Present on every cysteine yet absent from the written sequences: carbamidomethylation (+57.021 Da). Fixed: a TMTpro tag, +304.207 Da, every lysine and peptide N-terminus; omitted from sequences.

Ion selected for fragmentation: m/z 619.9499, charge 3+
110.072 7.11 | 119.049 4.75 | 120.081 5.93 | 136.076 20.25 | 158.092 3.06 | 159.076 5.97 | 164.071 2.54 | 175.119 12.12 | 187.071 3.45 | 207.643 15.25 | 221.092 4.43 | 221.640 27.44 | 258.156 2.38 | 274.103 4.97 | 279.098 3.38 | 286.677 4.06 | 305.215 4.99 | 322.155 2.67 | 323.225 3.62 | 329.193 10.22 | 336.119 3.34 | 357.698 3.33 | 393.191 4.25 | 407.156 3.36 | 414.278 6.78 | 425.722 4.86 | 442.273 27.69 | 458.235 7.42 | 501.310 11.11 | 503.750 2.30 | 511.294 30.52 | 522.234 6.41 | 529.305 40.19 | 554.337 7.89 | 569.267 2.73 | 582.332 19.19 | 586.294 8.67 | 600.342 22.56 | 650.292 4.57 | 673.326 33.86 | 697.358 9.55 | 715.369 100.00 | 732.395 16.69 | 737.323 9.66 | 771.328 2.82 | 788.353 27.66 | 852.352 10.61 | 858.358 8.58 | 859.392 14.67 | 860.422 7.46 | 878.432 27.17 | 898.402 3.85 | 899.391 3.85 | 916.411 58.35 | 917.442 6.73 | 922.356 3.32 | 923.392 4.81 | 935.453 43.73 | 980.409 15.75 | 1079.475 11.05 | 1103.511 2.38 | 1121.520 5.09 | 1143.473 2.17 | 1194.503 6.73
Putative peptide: not identified
Observed mass: 1856.828 Da

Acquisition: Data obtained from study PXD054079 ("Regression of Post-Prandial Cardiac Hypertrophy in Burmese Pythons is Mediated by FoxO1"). The sample derives from Python bivittatus. Recorded for this sample: material: heart ventricle tissue; mixed: pooled feeding timepoints (TMT multiplex). Proteins were proteolysed with trypsin. The instrument in this experiment was Q Exactive HF-X. Where isotope peaks gave a fragment's charge, it was converted to its singly charged m/z.